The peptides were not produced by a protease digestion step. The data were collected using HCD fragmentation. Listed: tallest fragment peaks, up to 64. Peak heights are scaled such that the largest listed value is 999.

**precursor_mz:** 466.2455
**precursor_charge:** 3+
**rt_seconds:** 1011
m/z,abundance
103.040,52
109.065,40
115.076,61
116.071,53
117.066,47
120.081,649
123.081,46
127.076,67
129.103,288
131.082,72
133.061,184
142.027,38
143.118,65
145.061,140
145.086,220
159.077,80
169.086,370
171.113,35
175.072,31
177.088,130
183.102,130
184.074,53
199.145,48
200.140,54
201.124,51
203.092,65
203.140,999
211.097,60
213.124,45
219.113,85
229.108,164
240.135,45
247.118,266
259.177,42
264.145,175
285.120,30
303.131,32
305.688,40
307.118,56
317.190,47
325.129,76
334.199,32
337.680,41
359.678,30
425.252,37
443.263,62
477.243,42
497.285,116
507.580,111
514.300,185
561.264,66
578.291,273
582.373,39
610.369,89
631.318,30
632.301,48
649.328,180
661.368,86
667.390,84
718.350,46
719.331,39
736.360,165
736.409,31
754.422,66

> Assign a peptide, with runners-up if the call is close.
1. GSAKVAFSATRSTN - very high

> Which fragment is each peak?
a2 117.066, imm F 120.081, y1 133.061, b2 145.061, y3-H2O 303.131, y7-H2O 2+ 359.678, b5-H2O 425.252, b5 443.263, y4 477.243, b6 514.300, y5-NH3 561.264, y5 578.291, y6-H2O 631.318, y6-NH3 632.301, y6 649.328, b7 661.368, y7-H2O 718.350, y7-NH3 719.331, y7 736.360

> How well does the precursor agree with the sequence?
Calc. m/z 466.2442, error +2.9 ppm.

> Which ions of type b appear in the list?
b2, b5, b6 and b7.

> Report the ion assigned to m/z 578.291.
For m/z 578.291, the assignment is y5: the last 5 residues (TRSTN), charge 1+.